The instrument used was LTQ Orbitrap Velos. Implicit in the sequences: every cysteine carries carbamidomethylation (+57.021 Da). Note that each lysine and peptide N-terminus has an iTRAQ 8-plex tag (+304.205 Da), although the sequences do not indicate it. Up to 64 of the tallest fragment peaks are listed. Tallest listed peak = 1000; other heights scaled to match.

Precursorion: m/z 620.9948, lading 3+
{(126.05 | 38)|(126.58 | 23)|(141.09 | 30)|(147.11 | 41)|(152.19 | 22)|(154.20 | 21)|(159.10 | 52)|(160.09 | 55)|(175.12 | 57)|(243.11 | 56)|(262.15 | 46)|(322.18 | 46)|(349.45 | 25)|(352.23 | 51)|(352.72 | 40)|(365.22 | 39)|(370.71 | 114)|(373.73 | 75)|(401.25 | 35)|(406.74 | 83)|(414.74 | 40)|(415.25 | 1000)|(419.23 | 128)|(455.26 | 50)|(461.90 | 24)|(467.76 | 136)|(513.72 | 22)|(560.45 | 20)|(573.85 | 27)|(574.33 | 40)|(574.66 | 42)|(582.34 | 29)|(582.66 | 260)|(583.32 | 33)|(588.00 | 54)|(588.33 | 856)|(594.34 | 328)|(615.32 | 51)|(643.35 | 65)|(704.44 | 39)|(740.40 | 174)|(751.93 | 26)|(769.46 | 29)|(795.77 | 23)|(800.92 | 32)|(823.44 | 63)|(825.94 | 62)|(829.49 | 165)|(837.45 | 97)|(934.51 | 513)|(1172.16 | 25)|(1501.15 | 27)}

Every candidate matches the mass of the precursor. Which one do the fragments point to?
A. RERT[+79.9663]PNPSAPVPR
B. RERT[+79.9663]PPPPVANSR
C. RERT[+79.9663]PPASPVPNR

B fits best. Ion types: b and y; matched: 6 for A, 11 for B and 9 for C.

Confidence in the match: very strong, 99%
Peak labels:
415.25 b4-H3PO4(2+)
588.33 precursor-H3PO4(3+)
934.51 y9
740.40 y7
829.49 b4-H3PO4
467.76 y9(2+)
419.23 y8(2+)
370.71 y7(2+)
837.45 y8
373.73 b3(2+)
643.35 y6
175.12 y1
615.32 precursor-NH3(3+)
262.15 y2
322.18 y6(2+)
365.22 b3-NH3(2+)